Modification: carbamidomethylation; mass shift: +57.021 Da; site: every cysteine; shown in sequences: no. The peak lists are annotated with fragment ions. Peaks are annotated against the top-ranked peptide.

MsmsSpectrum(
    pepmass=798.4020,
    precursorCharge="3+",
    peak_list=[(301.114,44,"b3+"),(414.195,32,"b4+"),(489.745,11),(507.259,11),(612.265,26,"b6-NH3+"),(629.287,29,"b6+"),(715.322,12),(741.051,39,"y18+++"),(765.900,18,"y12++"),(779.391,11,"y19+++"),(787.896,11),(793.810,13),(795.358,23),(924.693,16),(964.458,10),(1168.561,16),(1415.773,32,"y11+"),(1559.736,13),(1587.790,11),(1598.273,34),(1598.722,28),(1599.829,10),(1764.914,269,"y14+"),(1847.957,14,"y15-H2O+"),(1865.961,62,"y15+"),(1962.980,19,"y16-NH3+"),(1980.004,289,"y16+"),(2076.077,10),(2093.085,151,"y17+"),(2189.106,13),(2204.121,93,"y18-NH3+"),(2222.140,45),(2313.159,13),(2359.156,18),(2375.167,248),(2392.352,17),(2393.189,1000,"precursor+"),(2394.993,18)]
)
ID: GDQINTPHDVLVEYQQRPQR
Probability: 90%
Modified residues: none; Bonds covered: 8 of 19; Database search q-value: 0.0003; Protein: Uridine phosphorylase 1 (Upp1, P52624); Location: 279-298; Protein's organism: Mus musculus; Observed mass: 2392.184 Da; Order taken from the database: P7-H8, V10-R20

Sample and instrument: The sample comes from Mus musculus. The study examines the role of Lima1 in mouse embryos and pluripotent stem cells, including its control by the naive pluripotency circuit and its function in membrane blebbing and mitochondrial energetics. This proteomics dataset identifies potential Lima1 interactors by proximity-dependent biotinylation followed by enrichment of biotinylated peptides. Recorded for this sample: treatment: proximity-dependent biotinylation of Lima1 interactors; extract: anti-biotin antibody enrichment of biotinylated peptides. Enzyme used for proteolysis: trypsin. The instrument was timsTOF Pro. Processing: isotope clusters collapsed and converted to charge 1; other peaks left as measured.